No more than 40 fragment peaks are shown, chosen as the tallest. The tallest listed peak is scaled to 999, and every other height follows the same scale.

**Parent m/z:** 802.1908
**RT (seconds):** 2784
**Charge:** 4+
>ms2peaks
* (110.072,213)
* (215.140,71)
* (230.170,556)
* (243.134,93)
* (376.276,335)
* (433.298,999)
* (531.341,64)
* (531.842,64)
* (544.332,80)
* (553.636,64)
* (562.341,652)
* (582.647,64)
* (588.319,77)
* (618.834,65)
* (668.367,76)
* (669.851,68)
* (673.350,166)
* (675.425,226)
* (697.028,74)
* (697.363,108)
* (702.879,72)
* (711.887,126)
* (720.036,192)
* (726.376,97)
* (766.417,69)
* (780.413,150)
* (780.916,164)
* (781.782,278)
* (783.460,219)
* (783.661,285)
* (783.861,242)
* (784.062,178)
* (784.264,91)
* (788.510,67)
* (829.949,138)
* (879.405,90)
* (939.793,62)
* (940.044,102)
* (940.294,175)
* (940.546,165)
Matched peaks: 376.276 = y1 +K(tmt); 433.298 = y2 +G; 562.341 = y3 +E; 675.425 = y4 +L; 788.510 = y5 +L; 879.405 = b5; 618.834 = b6^2 +K(tmt); 668.367 = b7^2 +V; 711.887 = b8^2 +S; 780.413 = b9^2 +H; 829.949 = b10^2 +V; 553.636 = b10^3; 582.647 = b11^3 +S; 673.350 = b15^3; 697.028 = b16^3 +A; 544.332 = y3-H2O; 702.879 = b8-H2O^2; 215.140 = internal LE-CO; 243.134 = internal LE; 110.072 = imm. H; 230.170 = intact tag; 697.363 = b16^3 M+1; 780.916 = b9^2 M+1
Leading candidate: (tmt)-W(kyn)NTEDK(tmt)VSHVSTGGGASLELLEGK(tmt) - 85%
Modified residues: a TMT 6/10/11-plex tag on the N-terminus, oxidation to kynurenine on W1, a TMT 6/10/11-plex tag on K6 and a TMT 6/10/11-plex tag on K24
Theoretical neutral mass: 3204.7235 Da
Precursor mass error: +3.3 ppm
Matched intensity: 66%
Cleavages seen: 14 of 23
Organism: Mus musculus
Stretches of unproven order: W1-D5, T12-G15, S17-E19

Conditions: The sample was prepared from Mus musculus. Sample conditions: strain: C57BL/6 background; material: tibialis anterior muscle; health: mixed: healthy and Duchenne muscular dystrophy models; time: 16 weeks of age; multiplexed genotypes: wild type, mdx, mdx52 (3 mice each); fraction: IEF fraction 72. Digestion of the proteins employed trypsin. Acquisition: HCD on Q Exactive.